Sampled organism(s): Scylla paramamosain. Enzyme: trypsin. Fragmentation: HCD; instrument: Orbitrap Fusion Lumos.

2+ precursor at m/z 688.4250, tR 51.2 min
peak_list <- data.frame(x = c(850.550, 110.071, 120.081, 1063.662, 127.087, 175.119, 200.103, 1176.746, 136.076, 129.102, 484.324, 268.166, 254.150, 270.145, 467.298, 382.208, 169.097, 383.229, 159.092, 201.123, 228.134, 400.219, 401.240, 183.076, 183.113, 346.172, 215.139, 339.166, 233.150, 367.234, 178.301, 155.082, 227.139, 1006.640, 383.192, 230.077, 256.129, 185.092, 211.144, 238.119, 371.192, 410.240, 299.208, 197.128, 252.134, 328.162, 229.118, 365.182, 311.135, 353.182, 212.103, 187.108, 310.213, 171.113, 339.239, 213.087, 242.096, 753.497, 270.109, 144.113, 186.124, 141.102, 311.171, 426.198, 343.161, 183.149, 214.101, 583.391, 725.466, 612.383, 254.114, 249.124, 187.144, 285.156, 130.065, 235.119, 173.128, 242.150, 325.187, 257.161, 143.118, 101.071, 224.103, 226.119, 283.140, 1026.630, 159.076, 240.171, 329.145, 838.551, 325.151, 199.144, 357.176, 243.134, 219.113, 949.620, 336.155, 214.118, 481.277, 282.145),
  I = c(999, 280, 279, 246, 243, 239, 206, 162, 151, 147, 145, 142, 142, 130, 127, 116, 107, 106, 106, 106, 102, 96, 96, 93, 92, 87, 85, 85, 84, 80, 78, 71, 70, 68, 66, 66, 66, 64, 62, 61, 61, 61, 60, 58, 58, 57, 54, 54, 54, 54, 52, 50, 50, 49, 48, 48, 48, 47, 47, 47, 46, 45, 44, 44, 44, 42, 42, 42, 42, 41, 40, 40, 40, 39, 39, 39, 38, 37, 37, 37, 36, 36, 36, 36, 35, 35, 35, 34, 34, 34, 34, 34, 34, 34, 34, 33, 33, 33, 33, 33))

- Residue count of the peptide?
  Residues: 14.

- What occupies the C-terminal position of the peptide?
  Arginine (R)

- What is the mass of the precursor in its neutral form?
  1374.835 Da, found by subtracting 1.00728 from the m/z and multiplying the difference by 2.

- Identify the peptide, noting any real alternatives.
  AQLGGVPGLVPLVR
Chance of being right: 0.99
Could also be: none close

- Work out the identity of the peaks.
  101.071 is immonium Q, 175.119 is y1, 183.076 is b2-NH3, 200.103 is b2, 214.118 is internal GGV, 228.134 is internal LGG, 254.150 is internal GVP, 257.161 is y2-NH3, 268.166 is internal PGL, 310.213 is internal LVP, 311.171 is internal GGVP, 353.182 is b4-NH3, 367.234 is internal VPGL, 467.298 is y4-NH3, 484.324 is y4, 583.391 is y5, 753.497 is y7, 850.550 is y8, 949.620 is y9, 1006.640 is y10, 1063.662 is y11, 1176.746 is y12

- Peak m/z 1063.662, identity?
  The peak at m/z 1063.662 belongs to y11, i.e. the last 11 residues (GGVPGLVPLVR), charge 1+.

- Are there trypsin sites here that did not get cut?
  There are none.